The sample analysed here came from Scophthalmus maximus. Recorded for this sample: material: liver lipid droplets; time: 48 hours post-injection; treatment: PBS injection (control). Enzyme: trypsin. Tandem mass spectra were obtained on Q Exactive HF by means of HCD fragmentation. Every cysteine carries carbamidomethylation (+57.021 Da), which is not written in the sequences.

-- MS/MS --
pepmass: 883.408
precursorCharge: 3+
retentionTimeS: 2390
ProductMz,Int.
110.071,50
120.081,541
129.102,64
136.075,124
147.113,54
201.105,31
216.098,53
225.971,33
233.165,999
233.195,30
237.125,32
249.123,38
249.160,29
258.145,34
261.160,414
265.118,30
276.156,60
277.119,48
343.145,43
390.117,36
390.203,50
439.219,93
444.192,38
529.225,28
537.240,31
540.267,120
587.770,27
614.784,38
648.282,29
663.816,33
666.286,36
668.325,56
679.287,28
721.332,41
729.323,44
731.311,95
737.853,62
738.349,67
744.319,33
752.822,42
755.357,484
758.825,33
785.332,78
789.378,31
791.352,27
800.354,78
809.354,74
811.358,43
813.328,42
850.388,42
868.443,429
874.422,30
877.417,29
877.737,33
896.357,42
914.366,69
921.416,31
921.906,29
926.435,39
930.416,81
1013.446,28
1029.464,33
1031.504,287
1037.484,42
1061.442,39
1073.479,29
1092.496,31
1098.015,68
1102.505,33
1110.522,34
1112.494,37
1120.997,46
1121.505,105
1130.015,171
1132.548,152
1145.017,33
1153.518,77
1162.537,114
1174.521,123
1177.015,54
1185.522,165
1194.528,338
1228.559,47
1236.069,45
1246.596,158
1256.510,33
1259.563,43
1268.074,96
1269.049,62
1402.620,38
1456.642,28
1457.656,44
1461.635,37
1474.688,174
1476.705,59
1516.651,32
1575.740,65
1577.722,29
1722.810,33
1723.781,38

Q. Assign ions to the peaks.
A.
- 147.113: y1
- 276.156: y2
- 439.219: y3
- 540.267: y4
- 668.325: y5
- 755.357: y6
- 868.443: y7
- 1031.504: y8
- 1132.548: y9
- 1246.596: y10
- 1474.688: y12
- 737.853: y12++
- 1575.740: y13
- 930.416: y15++
- 1130.015: y19++
- 1194.528: y20++
- 1268.074: y21++
- 261.160: b2
- 390.203: b3
- 789.378: b7
- 926.435: b8
- 1073.479: b9
- 537.240: b9++
- 1174.521: b10
- 587.770: b10++
- 1402.620: b12
- 1516.651: b13
- 758.825: b13++
- 809.354: b14++
- 129.102: y1-H2O
- 258.145: y2-H2O
- 1457.656: y12-NH3
- 921.416: y15-H2O++
- 921.906: y15-NH3++
- 1092.496: y18-H2O++
- 1098.015: y19-CH4SO++
- 1120.997: y19-H2O++
- 1162.537: y20-CH4SO++
- 1185.522: y20-H2O++
- 1236.069: y21-CH4SO++
- 1110.522: b10-CH4SO
- 800.354: b14-H2O++
- 233.165: a2
- 877.737: p-NH3+++
- 216.098: NT internal
- 237.125: TY-CO internal
- 249.123: FE-CO internal
- 265.118: TY internal
- 277.119: FE internal
- 343.145: PMN internal
- 444.192: TPMN internal
- 110.071: immonium H
- 120.081: immonium F
- 136.075: immonium Y
- 738.349: y12++ iso1
- 1121.505: y19-H2O++ iso1

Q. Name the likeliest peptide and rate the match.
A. LFEGENVHM[+15.9949]TPMNTYISQTYEK
Reliability: 0.99

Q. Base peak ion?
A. m/z 233.165 = a2; the first 2 residues (LF), charge 1+, minus CO.

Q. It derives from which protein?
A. Ras GTPase-activating-like protein IQGAP1 (F2P81_013838, A0A6A4SUJ0), residues 1885 to 1906 (other genes whose proteins hold it: 2).